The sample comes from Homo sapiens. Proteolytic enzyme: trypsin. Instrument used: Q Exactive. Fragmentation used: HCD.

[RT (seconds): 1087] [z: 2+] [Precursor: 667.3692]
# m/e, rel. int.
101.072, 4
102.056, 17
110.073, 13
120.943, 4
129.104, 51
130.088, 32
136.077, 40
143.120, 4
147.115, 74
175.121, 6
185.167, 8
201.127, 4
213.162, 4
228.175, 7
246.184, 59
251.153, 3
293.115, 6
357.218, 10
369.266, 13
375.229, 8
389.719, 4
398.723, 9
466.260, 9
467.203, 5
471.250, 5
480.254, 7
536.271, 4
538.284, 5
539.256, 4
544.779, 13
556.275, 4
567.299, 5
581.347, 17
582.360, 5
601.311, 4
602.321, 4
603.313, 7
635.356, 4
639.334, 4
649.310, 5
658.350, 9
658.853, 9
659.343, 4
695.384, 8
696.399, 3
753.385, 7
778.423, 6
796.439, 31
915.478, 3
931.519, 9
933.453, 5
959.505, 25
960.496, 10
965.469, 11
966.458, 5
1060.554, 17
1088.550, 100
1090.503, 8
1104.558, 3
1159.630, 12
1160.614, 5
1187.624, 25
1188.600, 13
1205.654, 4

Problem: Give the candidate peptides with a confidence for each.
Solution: {"IVRPDNTYEVK": 0.99}

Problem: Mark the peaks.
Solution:
102.06	immonium E
129.10	y1-H2O
130.09	y1-NH3
136.08	immonium Y
147.12	y1
185.17	a2
213.16	b2
246.18	y2
293.12	int(YE)
357.22	y3-H2O
369.27	b3
375.23	y3
389.72	b7-H2O²⁺
398.72	b7²⁺
471.25	b8-H2O²⁺
480.25	b8²⁺
536.27	b9-NH3²⁺
544.78	b9²⁺
581.35	b5
639.33	y5
658.85	precursor-NH3²⁺
695.38	b6
753.39	y6
778.42	b7-H2O
796.44	b7
959.51	b8
965.47	y8
1060.55	a9
1088.55	b9
1159.63	a10
1187.62	b10

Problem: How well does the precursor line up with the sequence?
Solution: Since the calculated m/z is 667.3592, the error works out to +15.0 ppm.

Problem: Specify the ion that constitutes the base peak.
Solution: That's b9 at m/z 1088.550, in other words the first 9 residues (IVRPDNTYE), charge 1+.

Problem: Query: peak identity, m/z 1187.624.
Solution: The ion b10 gives the peak at m/z 1187.624; it corresponds to the first 10 residues (IVRPDNTYEV), charge 1+.

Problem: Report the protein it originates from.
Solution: Calreticulin (CALR, P27797), residues 175 to 185.